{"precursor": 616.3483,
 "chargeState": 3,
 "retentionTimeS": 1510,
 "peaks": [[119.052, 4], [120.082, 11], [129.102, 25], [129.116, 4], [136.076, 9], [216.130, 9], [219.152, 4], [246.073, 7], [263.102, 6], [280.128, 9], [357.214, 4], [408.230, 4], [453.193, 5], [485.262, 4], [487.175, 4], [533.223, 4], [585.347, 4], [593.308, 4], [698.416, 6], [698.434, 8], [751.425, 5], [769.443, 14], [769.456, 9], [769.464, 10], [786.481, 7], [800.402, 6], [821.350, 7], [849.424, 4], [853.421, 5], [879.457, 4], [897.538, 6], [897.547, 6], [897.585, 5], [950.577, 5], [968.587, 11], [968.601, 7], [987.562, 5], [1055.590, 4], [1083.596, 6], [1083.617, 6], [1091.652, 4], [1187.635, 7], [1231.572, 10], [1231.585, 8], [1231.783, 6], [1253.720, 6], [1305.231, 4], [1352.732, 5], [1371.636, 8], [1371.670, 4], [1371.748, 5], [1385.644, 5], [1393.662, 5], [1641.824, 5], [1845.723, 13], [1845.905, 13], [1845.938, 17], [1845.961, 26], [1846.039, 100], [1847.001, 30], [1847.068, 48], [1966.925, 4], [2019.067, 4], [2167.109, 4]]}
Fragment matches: 120.082 is immonium F; 263.102 is y2-NH3; 280.128 is y2; 408.230 is y3; 698.416 is b6; 769.456 is b7; 879.457 is y8; 897.547 is b8; 950.577 is b9-H2O; 968.587 is b9; 1083.617 is b10; 1253.720 is b12
Best match: DSILRLAKADGIVSKNF
Confidence: 90%
Precursor error: -4.4 ppm
Matched intensity: 14%
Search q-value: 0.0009
Protein's organism: Homo sapiens

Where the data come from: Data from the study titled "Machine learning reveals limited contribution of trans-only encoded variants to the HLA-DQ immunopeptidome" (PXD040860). The analysed material came from Homo sapiens. Experimental condition: run type: fraction series; strain: IHW09084; material: HLA-homozygous B lymphoblastoid cells; medium: RPMI with 15% fetal bovine serum and sodium pyruvate; extract: HLA-DQ-bound peptides (SPVL3 antibody affinity eluate); fraction: RP-HPLC fraction 23. No digest: the peptides were measured without adding a protease. For these measurements the instrument was TripleTOF 5600.